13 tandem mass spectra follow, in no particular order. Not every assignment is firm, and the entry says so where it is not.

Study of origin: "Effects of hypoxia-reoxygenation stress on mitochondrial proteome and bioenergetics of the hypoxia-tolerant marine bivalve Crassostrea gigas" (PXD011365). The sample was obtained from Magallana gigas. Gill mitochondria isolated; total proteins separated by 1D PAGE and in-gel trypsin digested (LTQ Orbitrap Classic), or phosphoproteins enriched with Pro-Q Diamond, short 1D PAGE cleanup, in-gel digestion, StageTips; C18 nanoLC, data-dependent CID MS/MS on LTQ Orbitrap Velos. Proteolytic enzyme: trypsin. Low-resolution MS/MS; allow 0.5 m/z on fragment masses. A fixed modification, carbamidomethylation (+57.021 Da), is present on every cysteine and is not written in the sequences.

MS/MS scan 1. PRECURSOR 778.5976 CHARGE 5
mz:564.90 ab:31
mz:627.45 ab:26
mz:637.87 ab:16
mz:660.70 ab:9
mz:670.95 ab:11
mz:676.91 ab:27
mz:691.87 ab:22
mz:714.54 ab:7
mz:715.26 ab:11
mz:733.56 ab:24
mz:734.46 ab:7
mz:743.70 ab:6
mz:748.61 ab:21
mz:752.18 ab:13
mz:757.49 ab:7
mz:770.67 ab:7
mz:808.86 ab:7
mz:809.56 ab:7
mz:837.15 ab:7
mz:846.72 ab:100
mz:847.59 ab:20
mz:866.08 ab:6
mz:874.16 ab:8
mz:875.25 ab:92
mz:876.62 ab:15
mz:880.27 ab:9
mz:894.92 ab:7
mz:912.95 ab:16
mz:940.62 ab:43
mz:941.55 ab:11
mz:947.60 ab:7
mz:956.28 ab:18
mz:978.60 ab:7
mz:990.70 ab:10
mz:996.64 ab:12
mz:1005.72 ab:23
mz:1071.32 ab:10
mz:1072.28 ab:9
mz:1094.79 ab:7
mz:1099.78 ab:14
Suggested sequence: ELPDEDKIELAVINPAYVMGPVIN[+0.9840]GSMSTSSEVVKR
Estimated probability: 70%
Also possible: something else (confidence 30%)
Fragment ions: b11(2+) or y18(3+) 627.45; y19(3+) 660.70; b12(2+) 676.91; y13(2+) 691.87; b13(2+) 733.56; y14(2+) 748.61; y23(3+) 808.86; y24(3+) or y16(2+) 846.72; y18(2+) 940.62; b17(2+) 956.28; b18-H2O(2+) 996.64; b18(2+) 1005.72; b20(2+) 1099.78

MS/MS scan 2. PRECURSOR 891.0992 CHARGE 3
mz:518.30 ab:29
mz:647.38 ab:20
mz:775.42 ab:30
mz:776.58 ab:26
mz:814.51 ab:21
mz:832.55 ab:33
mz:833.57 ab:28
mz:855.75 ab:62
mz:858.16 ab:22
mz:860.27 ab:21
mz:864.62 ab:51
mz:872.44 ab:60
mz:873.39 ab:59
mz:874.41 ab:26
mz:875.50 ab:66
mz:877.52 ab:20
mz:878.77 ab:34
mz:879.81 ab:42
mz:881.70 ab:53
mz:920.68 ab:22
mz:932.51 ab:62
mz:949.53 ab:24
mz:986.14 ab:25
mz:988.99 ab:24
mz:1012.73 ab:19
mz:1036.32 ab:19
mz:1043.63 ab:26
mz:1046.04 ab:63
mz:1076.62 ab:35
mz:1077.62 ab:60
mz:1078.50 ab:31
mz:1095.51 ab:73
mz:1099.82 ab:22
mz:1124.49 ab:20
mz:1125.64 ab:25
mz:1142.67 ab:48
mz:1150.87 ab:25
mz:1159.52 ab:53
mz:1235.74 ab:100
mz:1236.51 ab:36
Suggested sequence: SISVESDLETEKVDFSEQEPVFR selected as M+1
Estimated probability: 90%
Also possible: none close
Fragment ions: y4 518.30; y5 647.38; y6 775.42; y14(2+) 855.75; y15(2+) 920.68; b18(2+) 1012.73; b10-H2O 1043.63; b20(2+) 1125.64; y19(2+) 1142.67; y21(2+) 1235.74

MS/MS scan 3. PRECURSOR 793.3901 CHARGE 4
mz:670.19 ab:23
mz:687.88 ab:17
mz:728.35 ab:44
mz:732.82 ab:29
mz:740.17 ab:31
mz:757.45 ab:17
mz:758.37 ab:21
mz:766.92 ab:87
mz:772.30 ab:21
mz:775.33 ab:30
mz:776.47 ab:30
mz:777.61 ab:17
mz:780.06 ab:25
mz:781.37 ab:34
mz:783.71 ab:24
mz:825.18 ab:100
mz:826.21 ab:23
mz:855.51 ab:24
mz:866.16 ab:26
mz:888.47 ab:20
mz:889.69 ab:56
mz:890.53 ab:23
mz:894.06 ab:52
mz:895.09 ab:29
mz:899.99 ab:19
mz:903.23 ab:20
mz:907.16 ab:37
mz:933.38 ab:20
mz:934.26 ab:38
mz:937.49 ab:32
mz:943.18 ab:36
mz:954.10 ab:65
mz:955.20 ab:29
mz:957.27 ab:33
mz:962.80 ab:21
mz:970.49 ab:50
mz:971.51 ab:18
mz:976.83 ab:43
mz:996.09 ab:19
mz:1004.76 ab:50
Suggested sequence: EITFDNAEELTEEGLPFLILFHHPDDK selected as M+1
Estimated probability: 85%
Also possible: something else (confidence 15%)
Fragment ions: y14(2+) 825.18; y15(2+) 889.69; y23(3+) 894.06; y16(2+) 954.10; y17(2+) 1004.76

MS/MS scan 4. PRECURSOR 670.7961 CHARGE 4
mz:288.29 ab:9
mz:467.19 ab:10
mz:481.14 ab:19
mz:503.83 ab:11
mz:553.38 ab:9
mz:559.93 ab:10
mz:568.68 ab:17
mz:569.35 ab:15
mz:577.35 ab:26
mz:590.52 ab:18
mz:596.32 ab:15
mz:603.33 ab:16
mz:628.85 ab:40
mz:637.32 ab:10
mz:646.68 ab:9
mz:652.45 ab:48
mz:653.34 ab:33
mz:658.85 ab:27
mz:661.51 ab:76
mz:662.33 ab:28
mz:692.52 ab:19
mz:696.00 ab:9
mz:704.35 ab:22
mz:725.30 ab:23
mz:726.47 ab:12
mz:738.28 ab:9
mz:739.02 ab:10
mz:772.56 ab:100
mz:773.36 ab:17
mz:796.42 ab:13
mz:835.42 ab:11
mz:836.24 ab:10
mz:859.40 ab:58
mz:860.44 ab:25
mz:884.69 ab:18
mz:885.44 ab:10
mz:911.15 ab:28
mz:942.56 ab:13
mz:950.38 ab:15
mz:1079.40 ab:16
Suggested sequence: LLHPTDTHQNPECPQDAEEYER selected as M+1
Estimated probability: 30%
Also possible: LLHPTDTHQN[+0.9840]PECPQDAEEYER (confidence 25%); LLHPTDTHQNPECPQ[+0.9840]DAEEYER (confidence 15%); LLHPTDTHQ[+0.9840]NPECPQDAEEYER (confidence 15%); something else (confidence 15%)
Fragment ions under the best match: y3 467.19; b15(3+) 590.52; y4 596.32; b16(3+) 628.85; b17(3+) 652.45; b12(2+) 692.52; y5 725.30; y5 iso1 726.47; b13(2+) 772.56; y6 796.42; y7 911.15; b16(2+) or y15-H2O(2+) 942.56

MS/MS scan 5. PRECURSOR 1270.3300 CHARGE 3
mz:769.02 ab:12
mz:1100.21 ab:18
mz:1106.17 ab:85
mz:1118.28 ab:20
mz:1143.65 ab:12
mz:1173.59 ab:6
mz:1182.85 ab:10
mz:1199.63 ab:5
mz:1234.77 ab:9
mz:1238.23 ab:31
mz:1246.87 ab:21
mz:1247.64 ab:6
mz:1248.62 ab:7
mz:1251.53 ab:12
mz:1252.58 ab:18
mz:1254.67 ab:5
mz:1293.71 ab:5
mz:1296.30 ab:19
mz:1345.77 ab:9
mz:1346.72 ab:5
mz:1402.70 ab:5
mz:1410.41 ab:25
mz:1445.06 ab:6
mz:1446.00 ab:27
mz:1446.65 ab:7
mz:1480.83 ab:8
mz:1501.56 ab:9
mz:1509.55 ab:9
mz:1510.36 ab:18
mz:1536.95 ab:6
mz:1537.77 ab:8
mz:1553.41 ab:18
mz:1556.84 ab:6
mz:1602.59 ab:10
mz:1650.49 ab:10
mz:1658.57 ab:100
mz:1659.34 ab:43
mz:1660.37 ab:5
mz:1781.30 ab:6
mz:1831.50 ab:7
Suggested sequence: DYTLPLSQAEVVQEGNDVTLVGWGTQVHVLLEVAK selected as M+1
Estimated probability: 90%
Also possible: none close
Fragment ions: y14(2+) 769.02; y31(3+) 1106.17; y21(2+) 1118.28; y32(3+) 1143.65; y22-H2O(2+) 1173.59; y22(2+) 1182.85; b11-H2O 1199.63; y23(2+) 1246.87; y12 1293.71; y24(2+) 1296.30; y25(2+) 1345.77; y26(2+) 1410.41; y27(2+) 1446.00; y28(2+) 1509.55; y14 1536.95; y29(2+) 1553.41; b14-NH3 1556.84; y31(2+) 1658.57; b34(2+) 1831.50

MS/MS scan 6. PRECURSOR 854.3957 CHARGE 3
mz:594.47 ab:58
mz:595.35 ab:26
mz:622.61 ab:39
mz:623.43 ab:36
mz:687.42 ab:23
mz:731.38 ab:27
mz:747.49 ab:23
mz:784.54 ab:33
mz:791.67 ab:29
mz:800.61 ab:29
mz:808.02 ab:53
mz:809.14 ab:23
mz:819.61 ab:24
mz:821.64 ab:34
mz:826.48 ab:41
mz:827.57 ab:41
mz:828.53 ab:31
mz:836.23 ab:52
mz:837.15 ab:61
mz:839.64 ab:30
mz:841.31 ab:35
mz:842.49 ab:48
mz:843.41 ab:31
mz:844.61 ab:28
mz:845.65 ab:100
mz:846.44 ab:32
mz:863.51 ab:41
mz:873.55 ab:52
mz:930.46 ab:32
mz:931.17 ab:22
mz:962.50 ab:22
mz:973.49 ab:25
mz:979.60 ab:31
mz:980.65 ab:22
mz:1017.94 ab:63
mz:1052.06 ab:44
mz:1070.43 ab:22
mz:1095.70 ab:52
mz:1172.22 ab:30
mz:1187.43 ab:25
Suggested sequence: TVGNPFDLTN[+0.9840]EQGPQVDQEQTDK
Estimated probability: 40%
Also possible: TVGNPFDLTNEQ[+0.9840]GPQVDQEQTDK (confidence 30%); TVGNPFDLTNEQGPQVDQEQTDK selected as M+1 (confidence 10%); something else (confidence 20%)
Fragment ions under the best match: y11(2+) 622.61; b7 731.38; b15(2+) 800.61; y7 863.51; y8 962.50; y17(2+) 973.49; y19(2+) 1095.70; y10 1187.43

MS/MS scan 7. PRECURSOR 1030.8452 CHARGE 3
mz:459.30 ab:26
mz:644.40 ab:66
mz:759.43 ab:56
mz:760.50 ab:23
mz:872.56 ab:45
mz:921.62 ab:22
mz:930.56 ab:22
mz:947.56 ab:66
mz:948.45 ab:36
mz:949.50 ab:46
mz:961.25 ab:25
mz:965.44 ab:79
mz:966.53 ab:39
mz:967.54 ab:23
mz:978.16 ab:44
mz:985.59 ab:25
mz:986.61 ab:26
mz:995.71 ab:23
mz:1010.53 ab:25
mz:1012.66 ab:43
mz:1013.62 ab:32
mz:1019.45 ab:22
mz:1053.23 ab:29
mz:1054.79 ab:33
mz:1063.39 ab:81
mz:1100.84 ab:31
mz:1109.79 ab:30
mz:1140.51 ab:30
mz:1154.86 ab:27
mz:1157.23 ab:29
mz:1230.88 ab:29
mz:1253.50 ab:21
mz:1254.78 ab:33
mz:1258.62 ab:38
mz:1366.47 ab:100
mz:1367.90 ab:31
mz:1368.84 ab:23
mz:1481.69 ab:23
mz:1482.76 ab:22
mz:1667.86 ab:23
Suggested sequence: MAEAFNTTVPALEDEIMQLILDGQVNAR selected as M+1
Estimated probability: 30%
Also possible: MAEAFNTTVPALEDEIMQ[+0.9840]LILDGQVNAR (confidence 25%); something else (confidence 45%)
A deamidated peptide is hard to tell from a heavier isotope of the unmodified one.
Fragment ions under the best match: y4 459.30; y6 644.40; y7 759.43; y7 iso1 760.50; y8 872.56; b9-H2O 947.56; b9-H2O iso1 948.45; b9 965.44; b9 iso1 966.53; y9 985.59; b19(2+) 1053.23; y19(2+) 1063.39; b20-H2O(2+) 1100.84; b20(2+) 1109.79; b21-H2O(2+) 1157.23

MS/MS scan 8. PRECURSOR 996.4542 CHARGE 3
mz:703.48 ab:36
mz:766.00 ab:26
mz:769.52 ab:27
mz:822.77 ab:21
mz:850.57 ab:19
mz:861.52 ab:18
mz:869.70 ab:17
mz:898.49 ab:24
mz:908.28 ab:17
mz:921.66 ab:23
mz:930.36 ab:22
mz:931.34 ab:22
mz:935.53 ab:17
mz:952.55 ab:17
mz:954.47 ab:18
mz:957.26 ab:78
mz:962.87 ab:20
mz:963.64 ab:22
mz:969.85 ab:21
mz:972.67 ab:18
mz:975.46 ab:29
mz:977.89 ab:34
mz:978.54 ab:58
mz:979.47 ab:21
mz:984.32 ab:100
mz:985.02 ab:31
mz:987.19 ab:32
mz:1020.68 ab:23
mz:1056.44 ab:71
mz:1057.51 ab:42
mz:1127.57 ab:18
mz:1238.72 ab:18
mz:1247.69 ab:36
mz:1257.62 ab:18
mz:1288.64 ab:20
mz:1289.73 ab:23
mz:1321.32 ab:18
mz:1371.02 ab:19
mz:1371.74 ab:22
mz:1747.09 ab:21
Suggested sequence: QVEVDGQQCMLEILDTAGTEQFTAM[+15.9949]R selected as M+1
Estimated probability: 25%
Also possible: QVEVDGQ[+0.9840]QCMLEILDTAGTEQFTAM[+15.9949]R (confidence 10%); QVEVDGQQ[+0.9840]CMLEILDTAGTEQFTAM[+15.9949]R (confidence 10%); Q[+0.9840]VEVDGQQCMLEILDTAGTEQFTAM[+15.9949]R (confidence 5%); something else (confidence 50%)
Fragment ions under the best match: b13(2+) 766.00; y6 769.52; b14(2+) 822.77; y7 898.49; b16-H2O(2+) 921.66; b16(2+) 930.36; b17-H2O(2+) 957.26; y9 1056.44; y9 iso1 1057.51; y10 1127.57; b11 1288.64

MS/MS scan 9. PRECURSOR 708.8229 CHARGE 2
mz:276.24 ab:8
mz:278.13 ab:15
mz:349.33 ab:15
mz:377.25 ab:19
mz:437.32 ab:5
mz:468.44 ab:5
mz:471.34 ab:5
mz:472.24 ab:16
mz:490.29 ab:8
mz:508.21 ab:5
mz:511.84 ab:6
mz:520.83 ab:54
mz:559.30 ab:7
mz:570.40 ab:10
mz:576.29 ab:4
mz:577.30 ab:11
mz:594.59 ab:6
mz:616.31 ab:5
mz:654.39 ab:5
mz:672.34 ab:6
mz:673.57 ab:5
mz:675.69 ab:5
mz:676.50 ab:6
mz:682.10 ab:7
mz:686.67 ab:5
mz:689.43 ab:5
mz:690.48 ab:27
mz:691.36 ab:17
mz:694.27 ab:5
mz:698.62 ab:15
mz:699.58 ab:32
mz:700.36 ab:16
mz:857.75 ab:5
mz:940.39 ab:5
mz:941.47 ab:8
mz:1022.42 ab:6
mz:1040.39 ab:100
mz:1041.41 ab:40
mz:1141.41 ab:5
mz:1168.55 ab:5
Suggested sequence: GGYVPSGTYGSN[+0.9840]TR
Estimated probability: 75%
Also possible: something else (confidence 25%)
Fragment ions: y2 276.24; b3 278.13; a4 349.33; b4 377.25; y9(2+) 472.24; y10-H2O(2+) 511.84; y10(2+) 520.83; y11(2+) 570.40; parent-H2O(2+) 699.58; y10-H2O 1022.42; y10 1040.39; y10 iso1 1041.41; b12 1141.41

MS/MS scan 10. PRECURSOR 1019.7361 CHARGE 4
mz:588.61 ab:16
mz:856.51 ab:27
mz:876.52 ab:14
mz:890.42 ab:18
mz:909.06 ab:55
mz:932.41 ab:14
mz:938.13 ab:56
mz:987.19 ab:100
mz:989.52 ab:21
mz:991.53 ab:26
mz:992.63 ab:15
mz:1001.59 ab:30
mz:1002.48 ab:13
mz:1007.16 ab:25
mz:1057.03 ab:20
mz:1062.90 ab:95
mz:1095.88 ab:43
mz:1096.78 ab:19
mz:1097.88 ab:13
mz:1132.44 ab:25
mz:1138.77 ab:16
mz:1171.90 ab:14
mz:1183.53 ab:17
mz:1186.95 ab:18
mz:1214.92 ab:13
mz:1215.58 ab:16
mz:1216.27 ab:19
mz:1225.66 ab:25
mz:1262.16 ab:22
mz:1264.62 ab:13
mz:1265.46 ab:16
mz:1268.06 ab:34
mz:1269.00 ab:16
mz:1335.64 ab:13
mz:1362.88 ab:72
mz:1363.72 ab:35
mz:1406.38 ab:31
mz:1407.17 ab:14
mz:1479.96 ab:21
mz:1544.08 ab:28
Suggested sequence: ICEDGSEVVGAFSPVVSFTTQGHEPVSPQEADVKQESK selected as M+1
Estimated probability: 80%
Also possible: something else (confidence 20%)
Fragment ions: y24(3+) 876.52; b8 890.42; y25(3+) 909.06; y26(3+) 938.13; y27(3+) 987.19; b9 989.52; b19(2+) 991.53; y30(3+) 1062.90; y31(3+) 1095.88; y32(3+) 1138.77; y21(2+) 1171.90; y34(3+) 1186.95; y22(2+) 1215.58; b12 or y23(2+) 1264.62; b24(2+) or y36(3+) 1268.06; y25(2+) 1362.88; y26(2+) 1406.38; y27(2+) 1479.96; y29(2+) 1544.08

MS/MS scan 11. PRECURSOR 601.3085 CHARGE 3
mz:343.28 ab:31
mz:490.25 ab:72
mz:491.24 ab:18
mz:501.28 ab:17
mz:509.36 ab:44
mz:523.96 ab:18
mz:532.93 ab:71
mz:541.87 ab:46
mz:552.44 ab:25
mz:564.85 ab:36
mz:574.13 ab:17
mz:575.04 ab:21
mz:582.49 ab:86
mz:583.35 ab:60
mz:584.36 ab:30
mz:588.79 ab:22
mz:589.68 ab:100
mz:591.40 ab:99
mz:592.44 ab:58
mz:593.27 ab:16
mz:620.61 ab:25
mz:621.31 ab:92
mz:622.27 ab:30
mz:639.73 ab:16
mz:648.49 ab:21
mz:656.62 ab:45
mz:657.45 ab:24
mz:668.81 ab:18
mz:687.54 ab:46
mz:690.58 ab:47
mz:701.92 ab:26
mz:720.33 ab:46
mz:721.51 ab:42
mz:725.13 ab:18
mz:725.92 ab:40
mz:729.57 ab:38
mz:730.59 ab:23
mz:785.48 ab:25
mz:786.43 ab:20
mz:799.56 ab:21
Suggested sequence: QN[+0.9840]GIHSFPSLVMFPAR
Estimated probability: 75%
Also possible: Q[+0.9840]NGIHSFPSLVMFPAR (confidence 10%); something else (confidence 15%)
Same sequence; the site is what is uncertain.
Fragment ions under the best match: y3 343.28; y4 490.25; y4 iso1 491.24; y9(2+) 509.36; b10(2+) 541.87; b11(2+) 591.40; y5 621.31; y5 iso1 622.27; y6 720.33; b7 785.48

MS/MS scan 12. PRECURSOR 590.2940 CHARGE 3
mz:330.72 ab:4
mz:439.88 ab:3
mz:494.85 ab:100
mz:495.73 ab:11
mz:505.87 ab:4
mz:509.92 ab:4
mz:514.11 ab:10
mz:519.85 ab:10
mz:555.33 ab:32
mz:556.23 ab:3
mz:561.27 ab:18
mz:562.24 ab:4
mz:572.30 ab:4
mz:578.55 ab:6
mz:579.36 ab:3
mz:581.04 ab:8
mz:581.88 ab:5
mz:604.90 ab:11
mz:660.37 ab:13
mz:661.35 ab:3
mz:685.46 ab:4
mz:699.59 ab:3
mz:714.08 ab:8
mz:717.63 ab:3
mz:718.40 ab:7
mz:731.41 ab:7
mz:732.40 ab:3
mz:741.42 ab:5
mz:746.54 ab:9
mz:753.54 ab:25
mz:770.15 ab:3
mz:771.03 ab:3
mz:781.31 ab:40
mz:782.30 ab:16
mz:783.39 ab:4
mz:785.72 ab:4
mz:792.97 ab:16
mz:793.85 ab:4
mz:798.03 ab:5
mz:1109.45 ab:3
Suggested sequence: TVN[+0.9840]NHDVPCAVCLLR
Estimated probability: 35%
Also possible: TVNN[+0.9840]HDVPCAVCLLR (confidence 30%); something else (confidence 35%)
Fragment ions under the best match: y5(2+) 330.72; b8(2+) 439.88; y8(2+) 494.85; b9(2+) 519.85; b10(2+) 555.33; y4 561.27; y4 iso1 562.24; b11(2+) 604.90; y5 660.37; y5 iso1 661.35; y6 731.41; y6 iso1 732.40; b13(2+) 741.42; b7 781.31; b7 iso1 782.30; b14(2+) 798.03; b10 1109.45

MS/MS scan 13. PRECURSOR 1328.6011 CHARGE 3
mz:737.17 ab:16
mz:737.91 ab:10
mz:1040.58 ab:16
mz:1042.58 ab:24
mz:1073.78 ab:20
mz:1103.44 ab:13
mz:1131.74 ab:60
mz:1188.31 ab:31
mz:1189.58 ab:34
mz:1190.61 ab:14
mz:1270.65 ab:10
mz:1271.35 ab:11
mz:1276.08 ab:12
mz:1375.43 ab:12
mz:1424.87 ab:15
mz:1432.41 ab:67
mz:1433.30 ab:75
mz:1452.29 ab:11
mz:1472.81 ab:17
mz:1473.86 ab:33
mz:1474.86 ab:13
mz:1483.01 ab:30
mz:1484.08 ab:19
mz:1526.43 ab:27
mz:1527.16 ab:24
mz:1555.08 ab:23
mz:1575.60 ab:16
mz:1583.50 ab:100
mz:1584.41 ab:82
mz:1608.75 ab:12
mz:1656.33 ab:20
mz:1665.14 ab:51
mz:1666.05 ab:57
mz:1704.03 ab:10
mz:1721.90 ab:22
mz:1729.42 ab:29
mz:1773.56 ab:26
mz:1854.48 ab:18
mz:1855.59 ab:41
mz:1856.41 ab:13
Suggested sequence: FQYSEYGGSTPDLYIWNDMNEPSVFNGPEITFHK selected as M+1
Estimated probability: 35%
Also possible: FQYSEYGGSTPDLYIWNDMN[+0.9840]EPSVFNGPEITFHK (confidence 15%); FQYSEYGGSTPDLYIWNDMNEPSVFN[+0.9840]GPEITFHK (confidence 15%); FQYSEYGGSTPDLYIWN[+0.9840]DMNEPSVFNGPEITFHK (confidence 15%); something else (confidence 20%)
Fragment ions under the best match: y13(2+) 737.17; y9 1042.58; b10-NH3 1103.44; y19(2+) 1131.74; y20(2+) 1188.31; y10 1189.58; y10 iso1 1190.61; y11-H2O 1270.65; y24(2+) 1432.41; y13 1472.81; y25-H2O(2+) 1473.86; y25(2+) 1483.01; y26(2+) 1526.43; y27(2+) 1555.08; y28(2+) 1583.50; b14 1608.75; y29(2+) 1665.14; b15 1721.90; y30(2+) 1729.42; y32(2+) 1854.48